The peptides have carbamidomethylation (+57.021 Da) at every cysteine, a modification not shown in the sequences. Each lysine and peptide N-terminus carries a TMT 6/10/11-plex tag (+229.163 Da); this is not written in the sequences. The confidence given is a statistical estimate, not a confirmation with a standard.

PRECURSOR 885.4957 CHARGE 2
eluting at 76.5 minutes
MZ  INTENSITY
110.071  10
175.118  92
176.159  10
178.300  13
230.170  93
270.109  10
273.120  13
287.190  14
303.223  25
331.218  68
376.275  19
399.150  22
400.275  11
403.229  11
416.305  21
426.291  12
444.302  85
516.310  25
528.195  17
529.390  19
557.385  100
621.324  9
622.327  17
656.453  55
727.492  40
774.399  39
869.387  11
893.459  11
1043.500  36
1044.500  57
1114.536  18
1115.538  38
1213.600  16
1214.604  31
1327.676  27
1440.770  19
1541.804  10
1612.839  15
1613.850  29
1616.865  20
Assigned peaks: 175.118 = y(1), 230.170 = whole tag, 270.109 = internal PGD, 273.120 = y(2)-NH3, 303.223 = a(1), 331.218 = b(1), 399.150 = internal PGDE, 403.229 = y(3), 416.305 = a(2), 426.291 = b(2)-H2O, 444.302 = b(2), 516.310 = y(4), 528.195 = internal PGDEE, 529.390 = a(3), 557.385 = b(3), 656.453 = b(4), 727.492 = b(5), 774.399 = y(6), 1043.500 = y(9), 1114.536 = y(10), 1213.600 = y(11)
Proposed sequence: TLLVAPGDEELLDR, probability 0.99
Calculated monoisotopic mass: 1768.9774 Da
Measured neutral mass: 1768.977 Da

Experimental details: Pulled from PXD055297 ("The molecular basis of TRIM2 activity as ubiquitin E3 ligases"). The study covers Homo sapiens and Mus musculus. Conditions of this sample: method: TMT isobaric labelling, high pH reversed-phase fractionation, nanoLC-MS/MS DDA; fraction: fraction 10. The proteins had been digested by trypsin. Fragmentation method: HCD.